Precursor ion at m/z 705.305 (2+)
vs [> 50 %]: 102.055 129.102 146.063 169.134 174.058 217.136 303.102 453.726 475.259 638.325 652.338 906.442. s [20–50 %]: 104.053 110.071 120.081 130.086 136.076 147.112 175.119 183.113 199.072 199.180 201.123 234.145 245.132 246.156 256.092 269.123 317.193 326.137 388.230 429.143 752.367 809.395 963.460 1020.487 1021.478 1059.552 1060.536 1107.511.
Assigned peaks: 906.442 = y9 | 174.058 = b1 | 453.726 = y9^2+ | 102.055 = Imm-E | 475.259 = y5 | 303.102 = b2 | 146.063 = a1 | 638.325 = y6 | 963.460 = y10 | 1020.487 = y11 | 175.119 = y1 | 136.076 = Imm-Y | 429.143 = b4-H2O | 1107.511 = y12 | 104.053 = Imm-M | 317.193 = y3 | 246.156 = y2 | 388.230 = y4 | 809.395 = y8 | 752.367 = y7 | 269.123 = int PGN
ID: (ac)-MESGGPGNYSAAAR, probability 0.90
Molecular formula: C57H88N18O22S; Calculated monoisotopic mass: 1408.6041 Da; Cleavages seen: 13 of 13; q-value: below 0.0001; Source protein: Aminopeptidase B (Rnpep, Q8VCT3); Protein positions: 1-14; Taxon: Mus musculus; Neutral mass: 1408.595 Da; Order not shown by the fragments: none

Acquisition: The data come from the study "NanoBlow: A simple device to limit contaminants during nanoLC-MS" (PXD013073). Sample from Mus musculus. Experimental condition: material: brain tryptic digest; dose: 100 ng peptide injected. The protein sample was treated with trypsin for digestion. Acquired on Q Exactive with HCD.